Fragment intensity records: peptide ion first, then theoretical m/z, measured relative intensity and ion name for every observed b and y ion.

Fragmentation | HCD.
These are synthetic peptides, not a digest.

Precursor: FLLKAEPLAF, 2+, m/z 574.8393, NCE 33
166.086 [999] [y1]
237.123 [360] [y2]
261.160 [250] [b2]
351.713 [10] [b6++]
374.244 [50] [b3]
400.239 [250] [b7++]
447.260 [100] [y4]
456.781 [10] [b8++]
502.339 [30] [b4]
573.376 [80] [b5]
702.419 [350] [b6]
775.435 [40] [y7]
799.471 [180] [b7]
888.519 [130] [y8]
912.555 [300] [b8]
983.592 [140] [b9]

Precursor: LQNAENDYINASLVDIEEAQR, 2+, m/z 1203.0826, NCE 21
175.119 [210] [y1]
242.150 [90] [b2]
303.178 [120] [y2]
356.193 [90] [b3]
374.215 [190] [y3]
427.230 [110] [b4]
503.257 [310] [y4]
556.273 [130] [b5]
632.300 [559] [y5]
670.315 [100] [b6]
745.384 [260] [y6]
785.342 [180] [b7]
860.411 [999] [y7]
948.406 [170] [b8]
959.479 [430] [y8]
1025.490 [20] [y18++]
1061.490 [330] [b9]
1072.563 [280] [y9]
1082.511 [190] [y19++]
1146.541 [30] [y20++]
1159.595 [559] [y10]
1175.533 [110] [b10]
1230.632 [310] [y11]
1246.570 [250] [b11]
1333.602 [90] [b12]
1344.675 [779] [y12]
1446.686 [80] [b13]
1457.759 [280] [y13]
1545.754 [230] [b14]
1620.823 [140] [y14]
1735.850 [80] [y15]
1773.865 [80] [b16]
1849.893 [110] [y16]
1902.908 [40] [b17]
1978.935 [50] [y17]

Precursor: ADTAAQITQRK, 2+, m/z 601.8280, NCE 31
147.113 [579] [y1]
187.071 [190] [b2]
288.119 [490] [b3]
303.214 [110] [y2]
359.156 [330] [b4]
387.235 [100] [y6++]
422.754 [330] [y7++]
430.193 [240] [b5]
431.272 [180] [y3]
458.272 [360] [y8++]
508.796 [899] [y9++]
532.320 [699] [y4]
558.252 [160] [b6]
566.309 [290] [y10++]
645.404 [689] [y5]
773.463 [919] [y6]
844.500 [999] [y7]
915.537 [270] [y8]
1016.585 [160] [y9]